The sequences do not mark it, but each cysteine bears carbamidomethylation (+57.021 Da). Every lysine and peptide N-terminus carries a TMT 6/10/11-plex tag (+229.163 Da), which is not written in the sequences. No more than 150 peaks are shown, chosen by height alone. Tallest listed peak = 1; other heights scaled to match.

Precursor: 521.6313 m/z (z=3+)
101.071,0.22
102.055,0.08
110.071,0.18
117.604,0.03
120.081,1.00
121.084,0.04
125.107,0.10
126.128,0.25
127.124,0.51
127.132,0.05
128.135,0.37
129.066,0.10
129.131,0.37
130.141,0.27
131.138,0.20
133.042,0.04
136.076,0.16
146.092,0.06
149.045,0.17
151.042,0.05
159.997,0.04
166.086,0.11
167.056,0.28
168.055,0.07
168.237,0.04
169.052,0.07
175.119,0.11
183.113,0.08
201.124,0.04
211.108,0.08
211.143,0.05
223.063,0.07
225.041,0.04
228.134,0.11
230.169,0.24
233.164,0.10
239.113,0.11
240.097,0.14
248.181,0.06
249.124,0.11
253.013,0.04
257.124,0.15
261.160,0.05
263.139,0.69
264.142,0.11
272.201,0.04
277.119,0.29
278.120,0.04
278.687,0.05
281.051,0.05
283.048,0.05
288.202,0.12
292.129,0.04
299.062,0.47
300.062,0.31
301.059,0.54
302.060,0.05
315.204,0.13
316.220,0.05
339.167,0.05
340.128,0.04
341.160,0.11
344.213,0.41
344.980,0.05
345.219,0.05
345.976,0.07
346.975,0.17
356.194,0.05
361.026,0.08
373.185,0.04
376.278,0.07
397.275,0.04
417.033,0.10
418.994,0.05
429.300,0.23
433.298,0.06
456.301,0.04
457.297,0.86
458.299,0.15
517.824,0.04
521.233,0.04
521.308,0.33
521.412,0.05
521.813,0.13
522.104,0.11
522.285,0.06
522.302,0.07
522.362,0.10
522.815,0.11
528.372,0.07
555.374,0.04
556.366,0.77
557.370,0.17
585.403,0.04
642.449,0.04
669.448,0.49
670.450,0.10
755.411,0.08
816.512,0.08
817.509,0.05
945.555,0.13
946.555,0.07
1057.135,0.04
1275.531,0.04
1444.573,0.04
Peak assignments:
- 166.086: y1 +F
- 263.139: y2 +P
- 344.213: b1 +N
- 457.297: b2 +L
- 556.366: b3 +V
- 669.448: b4 +I
- 816.512: b5 +F
- 945.555: b6 +E
- 373.185: y3-18
- 316.220: a1
- 429.300: a2
- 528.372: a3
- 228.134: VQ internal
- 233.164: IF-28 internal
- 249.124: FE-28 internal
- 257.124: QQ internal
- 261.160: IF internal
- 277.119: FE internal
- 356.194: VQQ internal
- 101.071: Q immonium
- 102.055: E immonium
- 120.081: F immonium
- 230.169: whole tag
- 126.128: tag reporter
- 127.124: tag reporter
- 127.132: tag reporter
- 128.135: tag reporter
- 129.131: tag reporter
- 130.141: tag reporter
- 131.138: tag reporter
- 121.084: F immonium isotope
- 264.142: y2 isotope
- 278.120: FE internal isotope
- 345.219: b1 isotope
- 458.299: b2 isotope
- 557.370: b3 isotope
- 670.450: b4 isotope
- 817.509: b5 isotope
- 946.555: b6 isotope
Assignment: NLVIFEVQQPF
Confidence: firm
PTMs: only the fixed ones
Elemental formula: C72[13C]4H116N15[15N]O19
Theoretical neutral mass: 1561.8707 Da
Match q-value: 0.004
Residues whose order the peaks leave open: V7-Q9

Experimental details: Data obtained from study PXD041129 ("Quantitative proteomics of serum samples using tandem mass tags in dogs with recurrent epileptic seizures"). This one is from Canis lupus. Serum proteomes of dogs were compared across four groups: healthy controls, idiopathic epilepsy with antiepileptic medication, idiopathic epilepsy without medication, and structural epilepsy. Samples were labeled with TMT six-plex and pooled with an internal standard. Sample details: material: serum. enzyme=trypsin. Instrument used: Q Exactive.